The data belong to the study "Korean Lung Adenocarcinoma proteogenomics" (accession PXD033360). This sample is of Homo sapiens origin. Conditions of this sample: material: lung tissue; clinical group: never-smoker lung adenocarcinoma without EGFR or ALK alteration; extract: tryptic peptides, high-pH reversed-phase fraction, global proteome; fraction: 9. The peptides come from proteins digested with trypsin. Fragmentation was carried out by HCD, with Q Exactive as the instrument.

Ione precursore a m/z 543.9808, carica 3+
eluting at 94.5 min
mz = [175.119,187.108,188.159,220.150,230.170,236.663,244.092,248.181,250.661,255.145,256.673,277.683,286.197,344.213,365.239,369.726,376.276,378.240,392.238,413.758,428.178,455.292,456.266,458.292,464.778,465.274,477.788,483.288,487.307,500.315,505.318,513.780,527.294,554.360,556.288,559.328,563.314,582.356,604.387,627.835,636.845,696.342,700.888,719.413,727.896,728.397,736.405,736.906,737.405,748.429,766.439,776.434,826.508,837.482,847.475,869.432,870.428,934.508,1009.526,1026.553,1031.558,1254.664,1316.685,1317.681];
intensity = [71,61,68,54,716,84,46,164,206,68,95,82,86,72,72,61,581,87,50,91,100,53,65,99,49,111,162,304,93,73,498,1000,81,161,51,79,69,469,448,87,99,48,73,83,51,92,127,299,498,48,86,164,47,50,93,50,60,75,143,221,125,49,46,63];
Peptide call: [TMT6plex]-NRVPSAGDVEK[TMT6plex] (high, 99%)
Elemental formula: C64[13C]8H122N18[15N]2O22; Monoisotopic mass: 1628.9252 Da; Mass error: -2.8 ppm; Intensity explained: 62%; Organism: Homo sapiens
Fragment assignments:
tag ion	230.170
internal AGD	244.092
b2++	250.661
b1+	344.213
y1+	376.276
b5++	392.238
internal PSAGD	428.178
b7++	456.266
b2-NH3+	483.288
y2-H2O+	487.307
b2+	500.315
y2+	505.318
b8++	513.780
b9++	563.314
b3-NH3+	582.356
y3+	604.387
b10++	627.835
y4+	719.413
b5-NH3+	766.439
y5+	776.434
b6-NH3+	837.482
y6+	847.475
y7+	934.508
b8-NH3+	1009.526
b8+	1026.553
y8+	1031.558
b10+	1254.664